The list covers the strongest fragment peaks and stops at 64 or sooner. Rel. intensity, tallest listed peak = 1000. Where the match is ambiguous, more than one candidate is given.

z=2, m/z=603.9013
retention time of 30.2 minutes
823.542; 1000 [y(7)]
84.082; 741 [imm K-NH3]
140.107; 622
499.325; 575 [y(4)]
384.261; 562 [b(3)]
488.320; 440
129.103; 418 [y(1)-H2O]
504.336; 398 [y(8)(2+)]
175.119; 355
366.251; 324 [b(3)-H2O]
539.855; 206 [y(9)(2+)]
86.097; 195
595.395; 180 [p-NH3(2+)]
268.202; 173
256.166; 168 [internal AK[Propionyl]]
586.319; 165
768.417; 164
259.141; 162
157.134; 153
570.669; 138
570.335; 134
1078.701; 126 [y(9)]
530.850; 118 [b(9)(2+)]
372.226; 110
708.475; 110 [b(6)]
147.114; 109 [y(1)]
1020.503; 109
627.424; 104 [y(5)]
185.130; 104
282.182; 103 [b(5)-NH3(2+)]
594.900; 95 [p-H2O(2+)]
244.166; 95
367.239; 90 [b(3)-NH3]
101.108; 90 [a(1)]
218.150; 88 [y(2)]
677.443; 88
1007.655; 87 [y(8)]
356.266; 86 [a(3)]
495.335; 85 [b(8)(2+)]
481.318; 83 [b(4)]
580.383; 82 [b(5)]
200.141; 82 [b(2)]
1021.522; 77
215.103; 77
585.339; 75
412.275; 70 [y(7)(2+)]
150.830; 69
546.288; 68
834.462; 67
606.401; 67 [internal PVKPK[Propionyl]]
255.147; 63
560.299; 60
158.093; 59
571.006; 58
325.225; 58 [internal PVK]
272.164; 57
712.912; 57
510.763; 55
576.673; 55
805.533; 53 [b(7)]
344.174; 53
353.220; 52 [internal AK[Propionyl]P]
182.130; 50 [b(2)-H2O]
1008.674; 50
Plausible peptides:
- KAK[Propionyl]PVKPK[Propionyl]AK - 90%
Formula: C57H103N15O13; Monoisotopic mass: 1205.7860 Da; Error: +1.7 ppm; Share of listed intensity explained: 61%; Protein: Histone H1.0 (H1-0, P07305); Protein positions: 175-184; Organism: Homo sapiens; Observed mass: 1205.788 Da; Residues whose order the peaks leave open: none

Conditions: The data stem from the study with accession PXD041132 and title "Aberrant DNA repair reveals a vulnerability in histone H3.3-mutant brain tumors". Species: Homo sapiens. Recorded for this sample: strain: U2OS; material: cells (histone gel bands from total extract). Proteins were proteolysed with trypsin. Spectra were acquired by HCD fragmentation; the instrument was Q Exactive HF.